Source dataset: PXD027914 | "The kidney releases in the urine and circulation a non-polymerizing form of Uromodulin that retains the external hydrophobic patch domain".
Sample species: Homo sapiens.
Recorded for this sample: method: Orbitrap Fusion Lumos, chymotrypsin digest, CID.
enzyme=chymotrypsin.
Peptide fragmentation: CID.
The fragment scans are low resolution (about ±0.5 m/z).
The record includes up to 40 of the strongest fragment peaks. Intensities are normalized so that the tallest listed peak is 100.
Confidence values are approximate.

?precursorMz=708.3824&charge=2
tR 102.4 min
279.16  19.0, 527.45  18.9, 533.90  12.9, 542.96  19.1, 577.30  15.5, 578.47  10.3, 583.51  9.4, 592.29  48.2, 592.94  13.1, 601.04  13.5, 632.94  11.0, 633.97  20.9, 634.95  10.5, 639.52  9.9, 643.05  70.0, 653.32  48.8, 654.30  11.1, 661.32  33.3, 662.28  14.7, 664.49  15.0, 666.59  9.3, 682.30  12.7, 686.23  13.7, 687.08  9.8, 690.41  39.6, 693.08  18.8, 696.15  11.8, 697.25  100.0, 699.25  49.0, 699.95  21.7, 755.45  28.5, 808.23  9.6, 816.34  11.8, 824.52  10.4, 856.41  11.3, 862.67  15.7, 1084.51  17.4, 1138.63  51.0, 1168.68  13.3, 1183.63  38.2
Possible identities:
1. QRIEDLPTMVTL (confidence 0.90)
Modified residues: none; Chemical formula: C61H106N16O20S; Mass error: +0.9 ppm; Bonds covered: 5 of 11; Protein match: von Willebrand factor (VWF, P04275); Position in protein: 1852-1863; Organism: Homo sapiens
Peak identities:
- 643.05: b11^2
- 699.25: precursor-H2O^2
- 592.29: b10^2
- 1183.63: b10
- 661.32: y6
- 755.45: b6
- 542.96: b9^2
- 527.45: b4
- 1084.51: b9
- 662.28: y6 isotope
- 824.52: a7